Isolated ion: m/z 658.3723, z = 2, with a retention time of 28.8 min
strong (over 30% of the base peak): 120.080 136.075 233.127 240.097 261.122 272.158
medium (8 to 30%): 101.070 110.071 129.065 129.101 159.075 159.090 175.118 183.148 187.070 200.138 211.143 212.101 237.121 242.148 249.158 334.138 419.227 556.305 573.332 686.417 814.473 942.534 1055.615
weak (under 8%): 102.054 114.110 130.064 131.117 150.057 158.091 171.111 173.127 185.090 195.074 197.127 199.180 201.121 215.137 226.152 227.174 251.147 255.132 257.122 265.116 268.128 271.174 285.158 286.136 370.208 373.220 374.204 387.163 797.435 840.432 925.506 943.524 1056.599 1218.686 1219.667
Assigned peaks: 175.118 is y1 +R; 573.332 is y5; 686.417 is y6 +L; 814.473 is y7 +Q; 942.534 is y8 +Q; 1055.615 is y9 +L; 1218.686 is y10 +Y; 261.122 is b2 +PY; 374.204 is b3 +L; 158.091 is y1-NH3; 271.174 is y2-NH3; 556.305 is y5-NH3; 925.506 is y8-NH3; 233.127 is a2; 268.128 is internal PST-H2O; 286.136 is internal PST; 370.208 is internal LQQ; 101.070 is imm Q; 136.075 is imm Y
ID: PYLQQLPSTLR [very strong, 99%]
Mods: none
Calculated monoisotopic mass: 1314.7296 Da
Backbone bonds with an ion: 7 of 10
Cleavage: one end was not made by the enzyme
Order not fixed by the main ion series: P7-L10

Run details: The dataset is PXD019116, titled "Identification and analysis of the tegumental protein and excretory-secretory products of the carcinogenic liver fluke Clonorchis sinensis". The study covers Rattus norvegicus and Clonorchis sinensis. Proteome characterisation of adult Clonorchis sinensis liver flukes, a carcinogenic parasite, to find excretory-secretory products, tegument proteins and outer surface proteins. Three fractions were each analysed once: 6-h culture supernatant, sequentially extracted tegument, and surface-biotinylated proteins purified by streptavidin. Sample details: time: adult stage. Protein cleavage by trypsin. The experiment used LTQ Orbitrap Elite as its mass spectrometer.